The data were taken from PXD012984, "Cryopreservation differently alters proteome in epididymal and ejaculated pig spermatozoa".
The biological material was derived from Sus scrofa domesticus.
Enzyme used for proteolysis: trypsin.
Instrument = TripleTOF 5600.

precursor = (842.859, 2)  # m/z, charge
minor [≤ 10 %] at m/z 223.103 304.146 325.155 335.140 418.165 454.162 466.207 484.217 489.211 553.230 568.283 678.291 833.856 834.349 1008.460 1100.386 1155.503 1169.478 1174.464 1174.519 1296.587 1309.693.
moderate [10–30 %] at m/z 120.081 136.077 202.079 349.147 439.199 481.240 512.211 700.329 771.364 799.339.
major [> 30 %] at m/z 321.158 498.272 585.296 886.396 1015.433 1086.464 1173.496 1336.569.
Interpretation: SGGFYSAEDADSPPER
Est. probability: 99%
Precursor neutral mass: 1683.703 Da; Order not fixed by the main ion series: S1-G3, P13-R16
Assignments:
mz,ion
1173.50,y11
585.30,y5
1336.57,y12
1086.46,y10
498.27,y4
1015.43,y9
886.40,y8
321.16,a4
771.36,y7
349.15,b4
202.08,b3
512.21,b5
120.08,imm F
136.08,imm Y
481.24,y4-NH3
700.33,y6
799.34,b8
484.22,a5
834.35,precursor-NH3^2
1155.50,y11-H2O
568.28,y5-NH3
833.86,precursor-H2O^2